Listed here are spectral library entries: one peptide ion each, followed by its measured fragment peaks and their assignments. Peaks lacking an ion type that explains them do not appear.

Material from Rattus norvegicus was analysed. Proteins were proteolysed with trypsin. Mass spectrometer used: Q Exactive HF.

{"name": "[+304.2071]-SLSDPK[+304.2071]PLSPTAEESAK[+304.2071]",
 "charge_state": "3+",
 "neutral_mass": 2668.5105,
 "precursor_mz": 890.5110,
 "mz_values": [305.215, 392.247, 451.320, 505.330, 522.357, 530.363, 592.362, 609.389, 707.390, 738.432, 740.498, 827.531, 867.474, 938.511, 966.542, 1039.563, 1118.604, 1136.613, 1208.754, 1223.645, 1236.745, 1418.888, 1433.781, 1446.883, 1505.921, 1515.904, 1533.914, 1732.017, 1963.136, 2669.524],
 "intensity_values": [0.14, 0.08, 0.19, 0.05, 0.08, 0.11, 0.05, 0.16, 0.92, 0.11, 0.05, 0.07, 0.10, 0.10, 0.04, 0.04, 0.03, 0.43, 0.06, 0.17, 0.49, 0.07, 0.45, 0.23, 0.06, 0.08, 0.27, 0.05, 0.65, 1.00],
 "ann": ["cleaved tag", "b1", "y1", "b2", "y2", "internal PK[+304.2071]", "b3", "y3", "b4", "y4", "internal PK[+304.2071]PL", "internal PK[+304.2071]PLS", "y5", "y6", "b13++", "y7", "y8-H2O", "y8", "a6", "y9", "b6", "a8", "y11", "b8", "a9", "b9-H2O", "b9", "b11", "y13", "precursor"]}
Est. probability: 0.99

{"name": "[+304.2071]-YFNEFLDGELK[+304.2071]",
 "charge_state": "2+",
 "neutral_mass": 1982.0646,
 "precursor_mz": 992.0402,
 "mz_values": [120.081, 136.076, 305.215, 440.283, 451.320, 468.278, 564.405, 587.352, 615.347, 693.448, 729.390, 750.469, 858.432, 865.496, 977.506, 978.580, 983.036, 1005.501, 1090.593, 1118.586, 1125.650, 1233.613, 1254.692, 1290.634, 1368.735, 1391.685, 1419.677, 1515.806, 1532.762],
 "intensity_values": [0.12, 0.10, 0.32, 0.22, 0.67, 0.62, 0.39, 0.08, 0.28, 0.08, 0.28, 1.00, 0.65, 0.43, 0.15, 0.30, 0.13, 0.51, 0.06, 0.35, 0.27, 0.88, 0.13, 0.12, 0.17, 0.08, 0.44, 0.22, 0.21],
 "ann": ["immonium F", "immonium Y", "cleaved tag", "a1", "y1", "b1", "y2", "a2", "b2", "y3", "b3", "y4", "b4", "y5", "a5", "y6", "precursor-H2O++", "b5", "a6", "b6", "y7", "b7", "y8", "b8", "y9", "a9", "b9", "y10", "b10"]}
Est. probability: 0.99

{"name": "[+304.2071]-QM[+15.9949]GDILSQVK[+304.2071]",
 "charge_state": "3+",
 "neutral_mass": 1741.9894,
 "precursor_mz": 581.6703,
 "mz_values": [305.215, 433.273, 451.320, 487.320, 550.389, 661.421, 678.448, 688.358, 752.357, 765.480, 865.442],
 "intensity_values": [0.28, 0.13, 1.00, 0.06, 0.29, 0.06, 0.08, 0.26, 0.18, 0.18, 0.06],
 "ann": ["cleaved tag", "b1", "y1", "y6-H2O++", "y2", "y3-NH3", "y3", "b4-CH4SO", "b4", "y4", "b5"]}
Est. probability: 0.99

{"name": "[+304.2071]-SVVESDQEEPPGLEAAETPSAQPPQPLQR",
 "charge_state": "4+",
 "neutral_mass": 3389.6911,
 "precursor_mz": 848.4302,
 "mz_values": [155.081, 167.081, 175.119, 185.092, 203.066, 226.119, 238.119, 241.082, 244.093, 252.134, 256.129, 258.108, 259.092, 323.172, 331.125, 365.218, 384.188, 392.247, 397.208, 468.247, 491.315, 494.261, 513.315, 565.298, 590.383, 719.426, 738.427, 788.448, 806.458, 818.453, 835.479, 903.474, 921.485, 946.513, 963.539, 1034.037, 1034.572, 1049.545, 1121.607, 1160.575, 1178.587, 1201.635, 1218.660, 1279.635, 1289.613, 1307.630, 1319.708, 1448.750, 1519.788, 1590.824, 1987.024, 2084.078],
 "intensity_values": [0.02, 0.03, 0.03, 0.03, 0.03, 0.02, 0.03, 0.04, 0.03, 0.03, 0.02, 0.03, 0.02, 0.03, 0.03, 0.04, 0.07, 0.04, 0.03, 0.02, 0.14, 0.08, 0.13, 0.06, 0.28, 0.31, 0.19, 0.04, 0.11, 0.05, 1.00, 0.04, 0.21, 0.03, 0.08, 0.03, 0.03, 0.08, 0.03, 0.02, 0.16, 0.03, 0.30, 0.03, 0.04, 0.26, 0.06, 0.04, 0.03, 0.02, 0.02, 0.35],
 "ann": ["internal PG", "internal PS-H2O", "y1", "internal PS", "internal SD", "internal QP", "internal PSA-H2O", "internal EE-H2O", "internal DQ", "internal PPG", "internal PSA", "internal QE", "internal EE", "internal QPP", "internal SDQ", "internal PPGL", "internal PSAQ", "b1", "internal PGLE", "internal PGLEA", "b2", "internal PPGLE", "y4", "internal PPGLEA", "b3", "b4", "y6", "b5-H2O", "b5", "y7-NH3", "y7", "b6-H2O", "b6", "y8-NH3", "y8", "y20-NH3++", "y9", "b7", "y10", "b8-H2O", "b8", "y11-NH3", "y11", "a9", "b9-H2O", "b9", "y12", "y13", "y14", "y15", "y19", "y20"]}
Est. probability: 0.99